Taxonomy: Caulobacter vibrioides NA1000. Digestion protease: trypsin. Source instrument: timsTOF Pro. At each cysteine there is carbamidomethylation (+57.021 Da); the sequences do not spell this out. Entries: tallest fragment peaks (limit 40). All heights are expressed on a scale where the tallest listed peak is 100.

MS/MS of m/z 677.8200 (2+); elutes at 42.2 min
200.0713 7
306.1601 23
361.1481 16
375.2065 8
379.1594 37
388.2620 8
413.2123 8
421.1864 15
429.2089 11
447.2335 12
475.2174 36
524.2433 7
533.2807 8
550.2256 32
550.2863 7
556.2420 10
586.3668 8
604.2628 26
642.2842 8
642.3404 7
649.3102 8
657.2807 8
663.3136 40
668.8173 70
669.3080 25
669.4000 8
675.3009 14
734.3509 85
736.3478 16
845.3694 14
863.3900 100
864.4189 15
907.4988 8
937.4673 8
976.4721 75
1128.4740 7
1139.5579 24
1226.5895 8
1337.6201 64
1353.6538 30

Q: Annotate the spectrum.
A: 863.3900 [y7]; 734.3509 [y6]; 976.4721 [y8]; 668.8173 [parent-18(2+)]; 663.3136 [y5]; 379.1594 [b3]; 475.2174 [b4-17]; 550.2256 [y4]; 604.2628 [b5-17]; 669.3080 [parent-17(2+)]; 1139.5579 [y9]; 306.1601 [y2]; 361.1481 [b3-18]; 421.1864 [y3]; 845.3694 [y7-18]; 675.3009 [b6-17]; 1226.5895 [y10]

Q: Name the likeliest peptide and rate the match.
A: QSYIEALEDMR
Estimated confidence: 99%

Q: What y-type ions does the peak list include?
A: y2, y3, y4, y5, y6, y7, y8, y9 and y10.

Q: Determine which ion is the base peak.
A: You are looking at y7 at m/z 863.3900, which corresponds to the last 7 residues (EALEDMR), charge 1+.

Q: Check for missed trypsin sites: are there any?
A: None were missed.

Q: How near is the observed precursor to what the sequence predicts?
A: Since the calculated m/z is 677.8190, the error works out to +1.5 ppm.